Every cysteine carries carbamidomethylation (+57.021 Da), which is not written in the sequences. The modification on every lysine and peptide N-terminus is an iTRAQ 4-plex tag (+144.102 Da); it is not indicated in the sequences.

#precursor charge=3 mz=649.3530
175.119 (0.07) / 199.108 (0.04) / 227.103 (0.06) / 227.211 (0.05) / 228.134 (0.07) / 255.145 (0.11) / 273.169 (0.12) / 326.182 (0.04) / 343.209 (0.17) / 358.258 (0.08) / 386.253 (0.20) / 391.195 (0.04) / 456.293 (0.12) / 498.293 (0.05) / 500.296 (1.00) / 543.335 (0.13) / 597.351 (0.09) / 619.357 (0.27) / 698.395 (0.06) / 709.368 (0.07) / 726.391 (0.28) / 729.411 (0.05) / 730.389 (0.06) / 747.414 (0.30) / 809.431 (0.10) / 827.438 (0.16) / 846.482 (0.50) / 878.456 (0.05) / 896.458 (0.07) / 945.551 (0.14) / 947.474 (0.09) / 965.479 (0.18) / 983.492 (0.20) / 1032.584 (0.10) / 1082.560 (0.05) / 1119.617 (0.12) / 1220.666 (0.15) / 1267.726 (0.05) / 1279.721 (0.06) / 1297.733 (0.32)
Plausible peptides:
1) GAINPETSSVVQYIAPR: 99%
Modified residues: only the fixed ones
Monoisotopic mass: 1945.0391 Da
Precursor error: -1.0 ppm
Intensity explained: 83%
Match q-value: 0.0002
Order not fixed by the main ion series: G1-A2, A15-P16
Peak annotations:
175.119 (0.07) y1 / 199.108 (0.04) int PE-CO / 227.103 (0.06) int PE / 227.211 (0.05) ? / 228.134 (0.07) int IN / 255.145 (0.11) y2-NH3 / 273.169 (0.12) b2 / 326.182 (0.04) y3-NH3 / 343.209 (0.17) y3 / 358.258 (0.08) a3 / 386.253 (0.20) b3 / 391.195 (0.04) int VQY / 456.293 (0.12) y4 / 498.293 (0.05) ? / 500.296 (1.00) b4 / 543.335 (0.13) ? / 597.351 (0.09) b5 / 619.357 (0.27) y5 / 698.395 (0.06) a6 / 709.368 (0.07) b6-NH3 / 726.391 (0.28) b6 / 729.411 (0.05) ? / 730.389 (0.06) y6-NH3 / 747.414 (0.30) y6 / 809.431 (0.10) b7-H2O / 827.438 (0.16) b7 / 846.482 (0.50) y7 / 878.456 (0.05) ? / 896.458 (0.07) b8-H2O / 945.551 (0.14) y8 / 947.474 (0.09) ? / 965.479 (0.18) ? / 983.492 (0.20) b9-H2O / 1032.584 (0.10) y9 / 1082.560 (0.05) b10-H2O / 1119.617 (0.12) y10 / 1220.666 (0.15) y11 / 1267.726 (0.05) ? / 1279.721 (0.06) ? / 1297.733 (0.32) ?

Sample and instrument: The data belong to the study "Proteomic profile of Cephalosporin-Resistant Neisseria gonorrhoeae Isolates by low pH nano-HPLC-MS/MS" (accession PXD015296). Sample species: Neisseria gonorrhoeae. The study compares the whole-cell proteomes of three extended-spectrum cephalosporin-resistant Neisseria gonorrhoeae clinical isolates with the susceptible reference strain ATCC 49226 to explore resistance mechanisms. All four strains were labelled with iTRAQ 4plex, mixed, and fractionated by high-pH reversed-phase chromatography before low-pH nano-LC-MS/MS. Conditions of this sample: material: cells; medium: GC agar; time: 20 h growth; extract: whole-cell lysate, tryptic peptides; itraq channels: reference strain ATCC 49226 (114) and three cephalosporin-resistant clinical isolates (115, 116, 117). Peptides were generated by digestion with trypsin. For these measurements the instrument was Q Exactive.